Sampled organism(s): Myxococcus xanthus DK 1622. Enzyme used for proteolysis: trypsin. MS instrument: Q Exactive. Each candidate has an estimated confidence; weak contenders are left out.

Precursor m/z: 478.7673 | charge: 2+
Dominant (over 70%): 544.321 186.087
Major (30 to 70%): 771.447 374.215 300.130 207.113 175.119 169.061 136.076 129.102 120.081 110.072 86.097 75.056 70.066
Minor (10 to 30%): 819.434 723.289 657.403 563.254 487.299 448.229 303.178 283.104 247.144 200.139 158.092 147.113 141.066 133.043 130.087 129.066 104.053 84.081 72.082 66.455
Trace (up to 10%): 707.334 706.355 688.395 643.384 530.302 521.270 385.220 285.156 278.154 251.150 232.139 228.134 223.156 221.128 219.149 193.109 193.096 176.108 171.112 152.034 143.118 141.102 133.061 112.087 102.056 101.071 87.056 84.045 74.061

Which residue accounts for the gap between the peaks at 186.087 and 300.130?
Here the gap is 114.043, a match for asparagine (N) with its residue mass of 114.043.

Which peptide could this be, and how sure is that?
  GQNLGIAAGR: 99%

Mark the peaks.
84.045 (immonium Q-NH3) | 86.097 (immonium L/I) | 87.056 (immonium N) | 101.071 (immonium Q) | 112.087 (immonium R-NH3) | 129.066 (int. AG) | 143.118 (int. LG-CO) | 158.092 (a2) | 169.061 (b2-NH3) | 171.112 (int. LG) | 175.119 (y1) | 186.087 (b2) | 200.139 (int. NL-CO) | 228.134 (int. NL) | 232.139 (y2) | 283.104 (b3-NH3) | 285.156 (int. NLG) | 300.130 (b3) | 303.178 (y3) | 374.215 (y4) | 487.299 (y5) | 544.321 (y6) | 657.403 (y7) | 771.447 (y8)

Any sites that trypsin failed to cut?
No site was missed.

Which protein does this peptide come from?
UPF0301 protein MXAN_2022 (MXAN_2022, Q1DAS2), residues 54 to 63.

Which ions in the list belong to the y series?
y1, y2, y3, y4, y5, y6, y7 and y8.